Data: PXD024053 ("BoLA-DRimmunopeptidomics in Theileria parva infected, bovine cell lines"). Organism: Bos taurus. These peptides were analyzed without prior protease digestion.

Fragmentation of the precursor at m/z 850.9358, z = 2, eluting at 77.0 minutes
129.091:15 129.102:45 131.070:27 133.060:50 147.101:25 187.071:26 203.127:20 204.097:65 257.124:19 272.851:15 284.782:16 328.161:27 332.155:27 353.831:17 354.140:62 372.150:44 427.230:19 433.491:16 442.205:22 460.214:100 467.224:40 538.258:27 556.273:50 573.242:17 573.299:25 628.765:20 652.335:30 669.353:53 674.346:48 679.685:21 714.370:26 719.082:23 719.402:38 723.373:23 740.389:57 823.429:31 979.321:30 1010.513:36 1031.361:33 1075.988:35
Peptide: ENQLALATWTIQGAAN
Chance of being right: 0.99
Modified residues: none; Chemical formula: C74H117N21O25; Calculated mass: 1699.8529 Da; Precursor error: +2.4 ppm; Cleavages seen: 10 of 15; Protein match: Transferrin receptor protein 1 (TFRC, A0AAA9U1C1); Taxon: Bos taurus; Measured neutral mass: 1699.857 Da; Residues the ladder does not order: E1-Q3, L4-A5, T8-W9, G13-A14
Annotation: 133.060 y1, 204.097 y2, 332.155 y4, 460.214 y5, 573.299 y6, 674.346 y7, 372.150 b3, 556.273 b5, 669.353 b6, 740.389 b7, 187.071 y2-NH3, 257.124 y3-H2O, 354.140 b3-H2O, 467.224 b4-H2O, 538.258 b5-H2O, 652.335 b6-NH3, 723.373 b7-NH3, 823.429 b8-H2O, 328.161 QGAA internal, 427.230 NQLA internal